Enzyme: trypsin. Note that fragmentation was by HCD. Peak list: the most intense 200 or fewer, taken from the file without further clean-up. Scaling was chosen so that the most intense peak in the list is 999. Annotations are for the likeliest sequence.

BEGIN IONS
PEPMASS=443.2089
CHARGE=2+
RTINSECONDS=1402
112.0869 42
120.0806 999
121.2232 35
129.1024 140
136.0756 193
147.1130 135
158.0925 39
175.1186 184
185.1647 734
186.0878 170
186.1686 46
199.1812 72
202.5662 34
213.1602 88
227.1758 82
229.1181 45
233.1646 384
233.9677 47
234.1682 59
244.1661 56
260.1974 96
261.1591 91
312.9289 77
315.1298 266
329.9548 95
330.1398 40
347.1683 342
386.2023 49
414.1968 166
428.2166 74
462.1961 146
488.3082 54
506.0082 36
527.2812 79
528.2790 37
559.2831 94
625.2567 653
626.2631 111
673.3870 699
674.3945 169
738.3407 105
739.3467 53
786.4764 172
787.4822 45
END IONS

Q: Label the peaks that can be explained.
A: y1 +R = 175.1186 | y3 +GD = 347.1683 | y4 +D = 462.1961 | y5 +Y = 625.2567 | y6 +L = 738.3407 | b2 +FL = 261.1591 | y1-NH3 = 158.0925 | y3-NH3 = 330.1398 | a2 = 233.1646 | immonium R-NH3 = 112.0869 | immonium F = 120.0806 | immonium Y = 136.0756 | a2 M+1 = 234.1682 | y5 M+1 = 626.2631 | y6 M+1 = 739.3467

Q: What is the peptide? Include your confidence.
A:
  FLYDGDR	98%

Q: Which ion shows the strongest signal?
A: mz=120.0806; ion=immonium F; description=the immonium ion of phenylalanine

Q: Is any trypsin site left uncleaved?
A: No missed cleavages.

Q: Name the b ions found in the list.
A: b2.

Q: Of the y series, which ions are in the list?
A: y1, y3, y4, y5 and y6.